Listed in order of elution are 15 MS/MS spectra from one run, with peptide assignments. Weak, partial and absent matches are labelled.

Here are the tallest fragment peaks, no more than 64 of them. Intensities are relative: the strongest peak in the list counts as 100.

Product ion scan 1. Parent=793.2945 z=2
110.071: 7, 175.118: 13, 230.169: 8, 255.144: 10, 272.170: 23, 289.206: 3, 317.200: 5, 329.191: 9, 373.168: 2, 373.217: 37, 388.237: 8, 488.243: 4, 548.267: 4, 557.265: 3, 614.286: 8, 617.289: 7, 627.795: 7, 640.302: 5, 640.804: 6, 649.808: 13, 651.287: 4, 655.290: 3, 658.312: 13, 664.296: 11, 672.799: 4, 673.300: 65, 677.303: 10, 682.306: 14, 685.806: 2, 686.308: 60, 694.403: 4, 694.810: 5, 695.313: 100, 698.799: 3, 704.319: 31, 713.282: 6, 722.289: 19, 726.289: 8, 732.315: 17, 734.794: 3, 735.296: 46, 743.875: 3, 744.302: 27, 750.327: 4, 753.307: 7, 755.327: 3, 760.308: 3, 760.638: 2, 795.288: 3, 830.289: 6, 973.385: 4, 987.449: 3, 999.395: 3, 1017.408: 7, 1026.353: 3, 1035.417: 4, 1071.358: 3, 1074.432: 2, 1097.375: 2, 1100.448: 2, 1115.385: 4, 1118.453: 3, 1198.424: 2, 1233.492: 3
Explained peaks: 175.118 is y1, 230.169 is intact tag, 255.144 is y2-17, 272.170 is y2, 289.206 is a1, 317.200 is b1, 373.217 is y3, 388.237 is b2, 488.243 is y4, 548.267 is b3, 557.265 is y5-98, 617.289 is b4-98, 658.312 is y6-98, 732.315 is b5-98, 744.302 is parent-98^2, 830.289 is b5, 1115.385 is b8-98
First choice: [+229.1629]-SAC[+57.0215]S[+79.9663]DTS[+79.9663]DTPR
Assignment confidence: probable
Could also be: [+229.1629]-SAC[+57.0215]S[+79.9663]DT[+79.9663]SDTPR (outside chance)
Localization is not certain.
Modified residues: a TMT 6/10/11-plex tag on the N-terminus, carbamidomethylation on C3, phosphorylation on S4 and phosphorylation on S7 | Elemental formula: C52[13C]4H95N16[15N]O30P2S | Calculated mass: 1584.5731 Da | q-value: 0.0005

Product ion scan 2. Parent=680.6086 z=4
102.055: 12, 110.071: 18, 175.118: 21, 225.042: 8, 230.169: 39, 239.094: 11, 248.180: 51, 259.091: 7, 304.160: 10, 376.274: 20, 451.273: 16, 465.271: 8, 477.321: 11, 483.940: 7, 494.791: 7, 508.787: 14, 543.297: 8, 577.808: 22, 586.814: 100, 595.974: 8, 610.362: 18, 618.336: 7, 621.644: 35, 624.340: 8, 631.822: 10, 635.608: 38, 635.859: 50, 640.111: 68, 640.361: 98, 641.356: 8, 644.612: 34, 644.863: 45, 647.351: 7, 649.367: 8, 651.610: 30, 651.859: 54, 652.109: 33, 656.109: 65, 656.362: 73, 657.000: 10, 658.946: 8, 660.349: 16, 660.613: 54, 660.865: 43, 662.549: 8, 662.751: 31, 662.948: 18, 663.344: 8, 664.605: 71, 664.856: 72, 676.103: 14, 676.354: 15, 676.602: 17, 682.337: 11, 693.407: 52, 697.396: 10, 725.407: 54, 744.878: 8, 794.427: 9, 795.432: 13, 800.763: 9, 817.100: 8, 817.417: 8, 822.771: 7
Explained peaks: 230.169 is intact tag, 376.274 is y1, 465.271 is b6^2, 477.321 is y2, 483.940 is y8^3, 508.787 is b7^2, 543.297 is b8-18^2, 586.814 is b9-98^2, 656.109 is parent-98^4, 656.362 is parent-98^4 M+1, 664.605 is parent-64^4, 664.856 is parent-64^4 M+1, 676.103 is parent-18^4, 676.354 is parent-17^4, 676.602 is parent-17^4 M+1, 693.407 is y8-64^2, 725.407 is y8^2
First choice: [+229.1629]-RYPPSVSSS[+79.9663]PQK[+229.1629]DM[+15.9949]QTK[+229.1629]
Assignment confidence: favoured
Could also be: [+229.1629]-RYPPSVSS[+79.9663]SPQK[+229.1629]DM[+15.9949]QTK[+229.1629] (outside chance)
Localization is not certain.

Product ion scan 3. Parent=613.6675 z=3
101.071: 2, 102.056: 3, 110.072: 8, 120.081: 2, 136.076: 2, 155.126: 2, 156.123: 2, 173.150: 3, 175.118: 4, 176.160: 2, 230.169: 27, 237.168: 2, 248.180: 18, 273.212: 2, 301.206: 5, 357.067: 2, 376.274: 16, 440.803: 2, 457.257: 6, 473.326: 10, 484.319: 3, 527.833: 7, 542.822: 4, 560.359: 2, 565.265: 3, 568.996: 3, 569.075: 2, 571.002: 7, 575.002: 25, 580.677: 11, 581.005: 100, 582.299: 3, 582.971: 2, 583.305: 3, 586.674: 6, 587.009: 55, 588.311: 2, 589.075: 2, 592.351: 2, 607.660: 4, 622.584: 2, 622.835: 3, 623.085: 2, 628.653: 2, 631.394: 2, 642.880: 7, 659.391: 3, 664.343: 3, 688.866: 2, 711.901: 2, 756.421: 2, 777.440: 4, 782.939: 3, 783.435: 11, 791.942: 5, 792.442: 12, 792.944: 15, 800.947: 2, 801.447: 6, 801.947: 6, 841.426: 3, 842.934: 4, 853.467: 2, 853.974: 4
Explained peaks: 102.056 is imm(E), 120.081 is imm(F), 230.169 is intact tag, 273.212 is a1, 301.206 is b1, 376.274 is y1, 440.803 is y3^2, 457.257 is b3-98, 484.319 is y4^2, 527.833 is y5^2, 581.005 is parent-98^3, 592.351 is y6^2, 607.660 is parent-18^3, 642.880 is y7^2
First choice: [+229.1629]-ASS[+79.9663]TESSFK[+229.1629]K[+229.1629]
Assignment confidence: uncertain
Could also be: [+229.1629]-AS[+79.9663]STESSFK[+229.1629]K[+229.1629] (outside chance)
Localization is not certain.

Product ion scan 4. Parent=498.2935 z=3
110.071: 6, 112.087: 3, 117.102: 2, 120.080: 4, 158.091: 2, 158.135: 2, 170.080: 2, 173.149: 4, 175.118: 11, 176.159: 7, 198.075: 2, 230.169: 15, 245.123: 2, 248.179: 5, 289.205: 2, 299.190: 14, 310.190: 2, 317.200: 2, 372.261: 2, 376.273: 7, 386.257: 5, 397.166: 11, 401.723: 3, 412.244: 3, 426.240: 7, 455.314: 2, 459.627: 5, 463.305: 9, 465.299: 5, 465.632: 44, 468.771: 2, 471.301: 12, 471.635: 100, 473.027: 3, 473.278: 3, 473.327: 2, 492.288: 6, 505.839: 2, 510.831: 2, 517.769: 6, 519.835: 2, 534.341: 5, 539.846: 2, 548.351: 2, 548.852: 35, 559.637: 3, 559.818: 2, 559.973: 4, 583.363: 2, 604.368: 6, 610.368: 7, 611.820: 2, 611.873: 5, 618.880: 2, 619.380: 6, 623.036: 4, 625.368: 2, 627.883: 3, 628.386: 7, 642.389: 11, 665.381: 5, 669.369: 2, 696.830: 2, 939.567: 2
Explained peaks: 112.087 is imm(R-17), 158.091 is y1-17, 175.118 is y1, 230.169 is intact tag, 245.123 is y2-17, 397.166 is b1, 426.240 is b3^2, 465.632 is parent-98^3, 492.288 is parent-18^3, 510.831 is b6-98^2, 539.846 is y8-18^2, 548.852 is y8^2, 559.818 is b6^2, 625.368 is y6-17, 642.389 is y6
First choice: [+229.1629]-S[+79.9663]PK[+229.1629]PGLLSR
Assignment confidence: secure
Modified residues: a TMT 6/10/11-plex tag on the N-terminus, phosphorylation on S1 and a TMT 6/10/11-plex tag on K3 | Elemental formula: C58[13C]8H116N15[15N]2O19P | Calculated mass: 1491.8580 Da | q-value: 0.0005

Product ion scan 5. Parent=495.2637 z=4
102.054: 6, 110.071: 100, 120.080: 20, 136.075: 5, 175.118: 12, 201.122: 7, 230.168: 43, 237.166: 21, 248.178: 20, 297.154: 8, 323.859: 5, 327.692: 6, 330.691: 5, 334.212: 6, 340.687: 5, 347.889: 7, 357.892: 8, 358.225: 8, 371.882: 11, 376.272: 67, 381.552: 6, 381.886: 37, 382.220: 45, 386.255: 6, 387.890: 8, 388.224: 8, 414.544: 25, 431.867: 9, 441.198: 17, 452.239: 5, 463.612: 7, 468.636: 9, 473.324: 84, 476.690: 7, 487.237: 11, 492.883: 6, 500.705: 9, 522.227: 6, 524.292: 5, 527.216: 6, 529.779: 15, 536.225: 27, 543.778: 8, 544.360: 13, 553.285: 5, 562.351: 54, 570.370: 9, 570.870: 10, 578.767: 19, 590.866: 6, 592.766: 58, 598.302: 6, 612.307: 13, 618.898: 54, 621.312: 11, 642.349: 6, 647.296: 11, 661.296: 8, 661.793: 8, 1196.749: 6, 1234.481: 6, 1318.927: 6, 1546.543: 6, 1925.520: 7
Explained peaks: 110.071 is imm(H), 230.168 is intact tag, 237.166 is y2^2, 376.272 is y1, 441.198 is b9^3, 473.324 is y2, 487.237 is b7-98^2, 500.705 is b6^2, 527.216 is b7-18^2, 536.225 is b7^2, 543.778 is b8-98^2, 544.360 is y3, 592.766 is b8^2, 612.307 is b9-98^2, 661.296 is b9^2, 661.793 is b9^2 M+1
First choice: [+229.1629]-MS[+79.9663]RSDNALHLAPK[+229.1629]
Assignment confidence: uncertain
Could also be: [+229.1629]-MSRS[+79.9663]DNALHLAPK[+229.1629] (uncertain)
Localization is not certain.

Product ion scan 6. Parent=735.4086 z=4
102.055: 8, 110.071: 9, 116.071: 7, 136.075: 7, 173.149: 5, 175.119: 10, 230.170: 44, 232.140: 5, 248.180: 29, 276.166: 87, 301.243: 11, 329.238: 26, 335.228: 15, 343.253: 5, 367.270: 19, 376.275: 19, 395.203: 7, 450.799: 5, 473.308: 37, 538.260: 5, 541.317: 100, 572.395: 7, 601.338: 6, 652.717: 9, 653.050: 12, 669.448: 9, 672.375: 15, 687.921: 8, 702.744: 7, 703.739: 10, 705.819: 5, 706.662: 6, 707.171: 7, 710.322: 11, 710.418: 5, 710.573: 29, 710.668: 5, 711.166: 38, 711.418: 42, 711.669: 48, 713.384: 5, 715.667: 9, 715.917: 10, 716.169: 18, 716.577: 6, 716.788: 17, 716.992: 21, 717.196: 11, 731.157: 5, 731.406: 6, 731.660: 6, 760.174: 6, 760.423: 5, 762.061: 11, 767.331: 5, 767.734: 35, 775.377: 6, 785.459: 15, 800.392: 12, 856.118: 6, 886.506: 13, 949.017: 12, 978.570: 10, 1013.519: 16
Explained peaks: 102.055 is imm(E), 230.170 is intact tag, 343.253 is b1, 367.270 is y2^2, 376.275 is y1, 601.338 is b3, 672.375 is b4, 731.157 is parent-17^4, 731.406 is parent-17^4 M+1, 731.660 is parent-17^4 M+2, 785.459 is b5, 886.506 is b6, 949.017 is b14-98^2
First choice: [+229.1629]-IEEALTPESS[+79.9663]PSK[+229.1629]SPNK[+229.1629]K[+229.1629]
Assignment confidence: outside chance
Could also be: [+229.1629]-IEEALTPESSPSK[+229.1629]S[+79.9663]PNK[+229.1629]K[+229.1629] (outside chance); [+229.1629]-IEEALTPES[+79.9663]SPSK[+229.1629]SPNK[+229.1629]K[+229.1629] (outside chance); [+229.1629]-IEEALTPESSPS[+79.9663]K[+229.1629]SPNK[+229.1629]K[+229.1629] (outside chance)
Localization is not certain.

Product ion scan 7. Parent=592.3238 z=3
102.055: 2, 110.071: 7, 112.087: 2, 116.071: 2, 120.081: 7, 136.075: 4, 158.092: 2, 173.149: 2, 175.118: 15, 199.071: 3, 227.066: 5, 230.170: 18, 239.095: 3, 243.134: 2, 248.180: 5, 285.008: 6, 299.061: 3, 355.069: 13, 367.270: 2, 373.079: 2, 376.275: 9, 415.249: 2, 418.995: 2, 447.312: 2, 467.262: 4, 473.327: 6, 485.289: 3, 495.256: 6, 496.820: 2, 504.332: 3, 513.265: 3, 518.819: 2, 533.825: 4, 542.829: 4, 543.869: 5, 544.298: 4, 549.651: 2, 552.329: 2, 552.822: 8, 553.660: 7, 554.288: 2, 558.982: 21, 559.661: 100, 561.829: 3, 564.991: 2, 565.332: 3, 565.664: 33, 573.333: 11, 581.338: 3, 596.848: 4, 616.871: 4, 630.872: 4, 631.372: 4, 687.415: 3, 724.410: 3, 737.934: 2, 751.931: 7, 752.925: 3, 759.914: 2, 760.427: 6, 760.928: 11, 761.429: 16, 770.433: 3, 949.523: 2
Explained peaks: 102.055 is imm(E), 112.087 is imm(R-17), 120.081 is imm(F), 158.092 is y1-17, 175.118 is y1, 230.170 is intact tag, 485.289 is b3-98, 544.298 is b5^2, 552.822 is b6-98^2, 559.661 is parent-98^3, 573.333 is y5, 581.338 is b7-98^2, 596.848 is y8^2, 630.872 is b8-98^2, 631.372 is b8-98^2 M+1, 687.415 is b9-98^2, 751.931 is b10-98^2
First choice: [+229.1629]-S[+79.9663]VSFK[+229.1629]DGVLER
Assignment confidence: uncertain
Could also be: [+229.1629]-SVS[+79.9663]FK[+229.1629]DGVLER (uncertain)
Localization is not certain.

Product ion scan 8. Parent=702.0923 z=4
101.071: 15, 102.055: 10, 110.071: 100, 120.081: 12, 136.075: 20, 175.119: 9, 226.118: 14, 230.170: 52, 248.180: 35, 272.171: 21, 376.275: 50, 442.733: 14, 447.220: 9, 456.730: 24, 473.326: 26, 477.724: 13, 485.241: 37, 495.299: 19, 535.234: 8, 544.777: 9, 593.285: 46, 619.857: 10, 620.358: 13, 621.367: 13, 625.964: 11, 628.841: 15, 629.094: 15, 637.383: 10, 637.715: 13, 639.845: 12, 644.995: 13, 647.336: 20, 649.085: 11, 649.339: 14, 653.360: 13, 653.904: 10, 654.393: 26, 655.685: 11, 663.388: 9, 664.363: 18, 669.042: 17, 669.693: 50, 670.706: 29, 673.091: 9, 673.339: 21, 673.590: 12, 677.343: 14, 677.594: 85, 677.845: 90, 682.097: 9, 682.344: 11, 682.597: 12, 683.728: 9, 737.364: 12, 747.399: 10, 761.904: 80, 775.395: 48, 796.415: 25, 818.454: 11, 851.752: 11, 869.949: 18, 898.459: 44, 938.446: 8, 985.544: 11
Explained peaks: 101.071 is imm(Q), 102.055 is imm(E), 110.071 is imm(H), 120.081 is imm(F), 230.170 is intact tag, 376.275 is y1, 447.220 is b2, 456.730 is b6^2, 485.241 is b7^2, 495.299 is y6^2, 593.285 is b9-98^2, 639.845 is y9^2, 647.336 is b4, 677.594 is parent-98^4, 677.845 is parent-98^4 M+1, 747.399 is a5, 761.904 is y11^2, 775.395 is b5, 796.415 is y12-98^2, 869.949 is y13-98^2, 898.459 is y14-98^2, 938.446 is y14-18^2
First choice: [+229.1629]-GC[+57.0215]LSQHGFS[+79.9663]PFSSDRENTLK[+229.1629]
Assignment confidence: secure
Modified residues: a TMT 6/10/11-plex tag on the N-terminus, carbamidomethylation on C2, phosphorylation on S9 and a TMT 6/10/11-plex tag on K20 | Elemental formula: C112[13C]8H188N31[15N]2O40PS | Calculated mass: 2804.3359 Da | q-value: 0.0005

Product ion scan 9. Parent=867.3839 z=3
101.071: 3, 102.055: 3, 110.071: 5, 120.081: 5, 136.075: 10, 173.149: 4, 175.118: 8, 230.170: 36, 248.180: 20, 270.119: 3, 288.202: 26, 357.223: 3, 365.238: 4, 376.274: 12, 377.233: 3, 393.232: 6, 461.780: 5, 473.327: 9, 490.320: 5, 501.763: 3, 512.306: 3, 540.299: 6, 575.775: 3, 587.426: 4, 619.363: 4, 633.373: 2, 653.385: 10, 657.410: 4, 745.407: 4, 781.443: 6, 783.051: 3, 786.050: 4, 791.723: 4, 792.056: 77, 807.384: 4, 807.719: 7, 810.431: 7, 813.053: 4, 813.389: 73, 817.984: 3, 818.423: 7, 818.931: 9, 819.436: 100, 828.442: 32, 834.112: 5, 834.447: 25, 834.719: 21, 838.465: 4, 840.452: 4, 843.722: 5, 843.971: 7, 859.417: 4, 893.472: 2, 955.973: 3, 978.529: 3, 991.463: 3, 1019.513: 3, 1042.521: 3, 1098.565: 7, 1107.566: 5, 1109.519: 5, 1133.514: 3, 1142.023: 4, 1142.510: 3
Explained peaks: 101.071 is imm(Q), 120.081 is imm(F), 136.075 is imm(Y), 175.118 is y1, 230.170 is intact tag, 357.223 is y3-98, 365.238 is a1, 393.232 is b1, 512.306 is a2, 540.299 is b2, 575.775 is y10-98^2, 653.385 is b3, 745.407 is y6-98, 781.443 is b4, 834.719 is parent-98^3, 838.465 is b5, 1042.521 is b7
First choice: [+229.1629]-YFIQGM[+15.9949]GYM[+15.9949]ASSC[+57.0215]MTRLS[+79.9663]R
Assignment confidence: favoured
Could also be: [+229.1629]-YFIQGM[+15.9949]GYM[+15.9949]ASSC[+57.0215]MT[+79.9663]RLSR (outside chance); [+229.1629]-YFIQGM[+15.9949]GYM[+15.9949]AS[+79.9663]SC[+57.0215]MTRLSR (outside chance); [+229.1629]-YFIQGM[+15.9949]GYM[+15.9949]ASS[+79.9663]C[+57.0215]MTRLSR (outside chance)
Localization is not certain.

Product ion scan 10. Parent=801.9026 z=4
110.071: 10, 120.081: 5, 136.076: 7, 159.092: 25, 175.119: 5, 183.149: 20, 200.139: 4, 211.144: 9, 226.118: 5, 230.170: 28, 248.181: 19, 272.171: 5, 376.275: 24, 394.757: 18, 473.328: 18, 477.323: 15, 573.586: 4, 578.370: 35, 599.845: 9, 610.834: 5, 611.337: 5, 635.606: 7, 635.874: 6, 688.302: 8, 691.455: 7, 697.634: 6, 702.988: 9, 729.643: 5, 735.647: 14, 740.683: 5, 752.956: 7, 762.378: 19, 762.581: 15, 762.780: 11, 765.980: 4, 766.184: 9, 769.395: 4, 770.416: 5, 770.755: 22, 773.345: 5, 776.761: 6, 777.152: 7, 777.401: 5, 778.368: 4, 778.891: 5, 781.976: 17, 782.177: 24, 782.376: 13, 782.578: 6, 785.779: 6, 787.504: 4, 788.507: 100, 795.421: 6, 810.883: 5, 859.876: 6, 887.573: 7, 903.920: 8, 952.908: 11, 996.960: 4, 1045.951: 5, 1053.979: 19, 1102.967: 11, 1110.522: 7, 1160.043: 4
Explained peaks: 110.071 is imm(H), 159.092 is imm(W), 183.149 is PI-28 internal, 211.144 is PI internal, 230.170 is intact tag, 376.275 is y1, 394.757 is y5^2, 477.323 is y2, 573.586 is b15^3, 578.370 is y3, 635.606 is b17^3, 691.455 is y4, 697.634 is b18^3, 735.647 is b19^3, 773.345 is b20^3, 777.401 is parent-98^4, 788.507 is y5, 810.883 is b15-98^2, 859.876 is b15^2, 887.573 is y6, 903.920 is b17-98^2, 952.908 is b17^2, 996.960 is b18-98^2, 1045.951 is b18^2, 1053.979 is b19-98^2, 1102.967 is b19^2, 1110.522 is b20-98^2
First choice: [+229.1629]-GGPHS[+79.9663]SGGRGSQTQDEGWNIVPITTK[+229.1629]
Assignment confidence: uncertain
Could also be: [+229.1629]-GGPHSS[+79.9663]GGRGSQTQDEGWNIVPITTK[+229.1629] (outside chance); [+229.1629]-GGPHSSGGRGS[+79.9663]QTQDEGWNIVPITTK[+229.1629] (outside chance); [+229.1629]-GGPHSSGGRGSQT[+79.9663]QDEGWNIVPITTK[+229.1629] (outside chance)
Localization is not certain.

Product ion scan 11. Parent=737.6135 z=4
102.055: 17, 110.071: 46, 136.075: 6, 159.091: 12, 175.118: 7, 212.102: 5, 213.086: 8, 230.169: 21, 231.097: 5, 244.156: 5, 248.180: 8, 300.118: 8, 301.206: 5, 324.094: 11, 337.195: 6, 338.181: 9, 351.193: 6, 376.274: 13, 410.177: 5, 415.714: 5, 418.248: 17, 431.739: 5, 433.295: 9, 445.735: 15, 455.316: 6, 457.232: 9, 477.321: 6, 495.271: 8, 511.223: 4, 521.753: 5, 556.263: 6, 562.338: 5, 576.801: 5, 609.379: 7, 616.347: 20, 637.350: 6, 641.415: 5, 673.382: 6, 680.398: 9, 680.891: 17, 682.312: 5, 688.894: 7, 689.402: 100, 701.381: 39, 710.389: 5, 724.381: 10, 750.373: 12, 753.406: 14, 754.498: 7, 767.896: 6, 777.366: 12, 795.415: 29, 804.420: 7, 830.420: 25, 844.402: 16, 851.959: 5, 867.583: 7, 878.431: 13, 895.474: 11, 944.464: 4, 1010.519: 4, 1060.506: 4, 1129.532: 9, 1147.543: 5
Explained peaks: 102.055 is imm(E), 136.075 is imm(Y), 159.091 is imm(W), 175.118 is y1, 230.169 is intact tag, 338.181 is y2, 418.248 is b2, 673.382 is a4, 682.312 is y5, 701.381 is b4, 750.373 is y10^2, 795.415 is y12-98^2, 830.420 is b5, 844.402 is y12^2, 851.959 is y13-98^2, 878.431 is y7, 895.474 is y14-98^2, 944.464 is y14^2, 1010.519 is y16-98^2, 1060.506 is b7, 1129.532 is b8-18, 1147.543 is b8
First choice: [+229.1629]-TSPWETESIGMPK[+229.1629]S[+79.9663]PVQSEYR
Assignment confidence: secure
Modified residues: a TMT 6/10/11-plex tag on the N-terminus, a TMT 6/10/11-plex tag on K13 and phosphorylation on S14 | Elemental formula: C121[13C]8H202N29[15N]2O43PS | Calculated mass: 2946.4240 Da | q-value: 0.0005

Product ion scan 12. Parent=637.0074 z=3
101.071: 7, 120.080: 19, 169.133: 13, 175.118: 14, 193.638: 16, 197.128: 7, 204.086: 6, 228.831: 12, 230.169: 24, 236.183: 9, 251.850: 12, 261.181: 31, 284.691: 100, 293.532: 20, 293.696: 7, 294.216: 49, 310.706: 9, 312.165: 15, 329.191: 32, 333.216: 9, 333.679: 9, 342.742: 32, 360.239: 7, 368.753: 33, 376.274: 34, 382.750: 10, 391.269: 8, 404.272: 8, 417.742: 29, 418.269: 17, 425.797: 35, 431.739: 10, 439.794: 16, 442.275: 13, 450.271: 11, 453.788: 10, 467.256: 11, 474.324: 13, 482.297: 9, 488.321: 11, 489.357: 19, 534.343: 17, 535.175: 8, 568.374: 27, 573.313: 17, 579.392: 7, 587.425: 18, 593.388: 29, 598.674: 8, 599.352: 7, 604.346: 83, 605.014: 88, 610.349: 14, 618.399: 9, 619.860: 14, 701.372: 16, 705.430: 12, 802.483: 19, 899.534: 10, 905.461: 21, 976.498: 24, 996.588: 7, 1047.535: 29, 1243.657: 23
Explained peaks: 101.071 is imm(Q), 120.080 is imm(F), 169.133 is PV-28 internal, 175.118 is y1, 193.638 is b1^2, 197.128 is PV internal, 230.169 is intact tag, 284.691 is b3-98^2, 312.165 is y3-17, 329.191 is y3, 333.216 is b4-98^2, 333.679 is b3^2, 382.750 is b5-98^2, 418.269 is b6-98^2, 431.739 is b5^2, 442.275 is y4, 453.788 is b7-98^2, 467.256 is b6^2, 482.297 is b8-98^2, 568.374 is b3-98, 573.313 is y5, 604.346 is parent-98^3, 619.860 is b10-98^2, 701.372 is y6, 905.461 is y8, 976.498 is y9, 1047.535 is y10, 1243.657 is y12
First choice: [+229.1629]-RIS[+79.9663]PVAAGFQMLPGR
Assignment confidence: secure
Modified residues: a TMT 6/10/11-plex tag on the N-terminus and phosphorylation on S3 | Elemental formula: C79[13C]4H139N23[15N]O23PS | Calculated mass: 1908.0008 Da | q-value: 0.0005

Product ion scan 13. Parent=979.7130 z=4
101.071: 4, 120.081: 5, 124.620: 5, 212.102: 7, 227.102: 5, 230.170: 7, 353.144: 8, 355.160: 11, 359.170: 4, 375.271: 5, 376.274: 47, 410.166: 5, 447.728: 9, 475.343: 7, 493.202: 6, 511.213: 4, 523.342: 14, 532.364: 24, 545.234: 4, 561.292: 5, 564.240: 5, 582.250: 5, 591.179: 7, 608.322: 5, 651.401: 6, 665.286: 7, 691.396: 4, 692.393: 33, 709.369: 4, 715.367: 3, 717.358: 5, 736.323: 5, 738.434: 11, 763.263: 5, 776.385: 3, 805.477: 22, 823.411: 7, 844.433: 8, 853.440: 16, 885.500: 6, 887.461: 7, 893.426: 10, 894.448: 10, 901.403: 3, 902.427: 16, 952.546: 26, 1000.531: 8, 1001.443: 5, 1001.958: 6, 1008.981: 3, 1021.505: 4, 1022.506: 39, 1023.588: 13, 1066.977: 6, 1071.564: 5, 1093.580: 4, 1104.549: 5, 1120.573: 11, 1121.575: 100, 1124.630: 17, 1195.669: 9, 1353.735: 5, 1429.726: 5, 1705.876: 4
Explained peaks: 101.071 is imm(Q), 120.081 is imm(F), 230.170 is intact tag, 376.274 is y1, 523.342 is y2, 651.401 is y3, 715.367 is y10^2, 717.358 is b5, 738.434 is y4, 885.500 is y5, 887.461 is b7, 1000.531 is y6, 1066.977 is b18^2, 1071.564 is y7, 1429.726 is y10
First choice: [+229.1629]-SVEGDGLPAHTSTS[+79.9663]PQQMPEQPNFADFSQFK[+229.1629]
Assignment confidence: favoured
Could also be: [+229.1629]-SVEGDGLPAHTS[+79.9663]TSPQQMPEQPNFADFSQFK[+229.1629] (outside chance); [+229.1629]-SVEGDGLPAHT[+79.9663]STSPQQMPEQPNFADFSQFK[+229.1629] (outside chance); [+229.1629]-SVEGDGLPAHTST[+79.9663]SPQQMPEQPNFADFSQFK[+229.1629] (outside chance)
Localization is not certain.

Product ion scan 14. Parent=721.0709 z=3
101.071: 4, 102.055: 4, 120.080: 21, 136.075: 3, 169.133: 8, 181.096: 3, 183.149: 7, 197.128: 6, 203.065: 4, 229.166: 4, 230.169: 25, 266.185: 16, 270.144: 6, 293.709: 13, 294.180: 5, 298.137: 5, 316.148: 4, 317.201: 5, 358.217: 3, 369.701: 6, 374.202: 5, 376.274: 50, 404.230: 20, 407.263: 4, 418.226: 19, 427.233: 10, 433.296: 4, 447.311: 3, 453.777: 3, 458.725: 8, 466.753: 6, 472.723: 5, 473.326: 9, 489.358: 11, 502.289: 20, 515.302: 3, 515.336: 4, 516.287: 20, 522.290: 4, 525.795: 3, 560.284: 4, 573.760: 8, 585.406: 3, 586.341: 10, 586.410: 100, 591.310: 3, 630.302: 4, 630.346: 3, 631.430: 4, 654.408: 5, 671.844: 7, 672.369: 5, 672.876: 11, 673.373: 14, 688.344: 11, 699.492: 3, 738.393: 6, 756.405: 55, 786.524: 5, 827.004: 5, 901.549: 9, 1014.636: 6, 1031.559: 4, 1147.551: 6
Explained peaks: 169.133 is PV-28 internal, 197.128 is PV internal, 203.065 is DS internal, 230.169 is intact tag, 270.144 is PTA internal, 293.709 is y3^2, 294.180 is PPV internal, 298.137 is IDS-18 internal, 316.148 is IDS internal, 317.201 is b1, 376.274 is y1, 407.263 is PPVI internal, 489.358 is y2, 515.302 is b3, 522.290 is PPVID internal, 586.341 is b4, 586.410 is y3, 654.408 is y10^2, 673.373 is b5, 699.492 is y4, 756.405 is b6-98, 786.524 is y5, 901.549 is y6, 1014.636 is y7, 1147.551 is b9
First choice: [+229.1629]-SPTAST[+79.9663]PPVIDSLPIK[+229.1629]
Assignment confidence: probable
Modified residues: a TMT 6/10/11-plex tag on the N-terminus, phosphorylation on T6 and a TMT 6/10/11-plex tag on K16 | Elemental formula: C89[13C]8H164N19[15N]2O31P | Calculated mass: 2160.1849 Da | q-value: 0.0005

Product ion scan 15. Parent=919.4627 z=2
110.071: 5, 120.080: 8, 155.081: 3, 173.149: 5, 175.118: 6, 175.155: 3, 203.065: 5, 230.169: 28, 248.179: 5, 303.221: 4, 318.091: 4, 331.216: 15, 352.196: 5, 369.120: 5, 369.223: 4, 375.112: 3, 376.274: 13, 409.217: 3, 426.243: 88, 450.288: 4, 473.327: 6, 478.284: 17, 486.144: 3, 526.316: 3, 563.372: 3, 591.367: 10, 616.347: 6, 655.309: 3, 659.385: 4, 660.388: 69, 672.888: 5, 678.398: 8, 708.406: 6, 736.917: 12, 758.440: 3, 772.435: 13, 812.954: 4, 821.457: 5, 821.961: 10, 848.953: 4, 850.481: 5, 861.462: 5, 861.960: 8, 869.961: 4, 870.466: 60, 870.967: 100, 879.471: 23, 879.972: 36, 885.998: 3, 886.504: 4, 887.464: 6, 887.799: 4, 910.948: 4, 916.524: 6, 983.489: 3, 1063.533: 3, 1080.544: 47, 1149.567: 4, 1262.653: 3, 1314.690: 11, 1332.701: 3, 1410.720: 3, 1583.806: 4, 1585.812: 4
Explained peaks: 120.080 is imm(F), 155.081 is GP internal, 175.118 is y1, 230.169 is intact tag, 303.221 is a1, 331.216 is b1, 352.196 is y3-17, 369.223 is y3, 409.217 is y4-17, 426.243 is y4, 450.288 is a2, 478.284 is b2, 563.372 is a3, 591.367 is b3, 655.309 is PPTLMD internal, 660.388 is b4-98, 870.466 is parent-98^2, 870.967 is parent-98^2 M+1, 910.948 is parent-17^2, 983.489 is y9, 1080.544 is y10, 1149.567 is y11-98, 1262.653 is y12-98, 1314.690 is b10-98
First choice: [+229.1629]-TFLS[+79.9663]PPTLMDGPPR
Assignment confidence: secure
Modified residues: a TMT 6/10/11-plex tag on the N-terminus and phosphorylation on S4 | Elemental formula: C77[13C]4H130N18[15N]O25PS | Calculated mass: 1836.9048 Da | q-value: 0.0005

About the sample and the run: The sample originates from Danio rerio. The sample: material: liver; extract: IMAC phosphopeptide enrichment; tmt mix: wild type and elovl6 knockout livers. The protease used was trypsin. Instrument: Q Exactive Plus, HCD.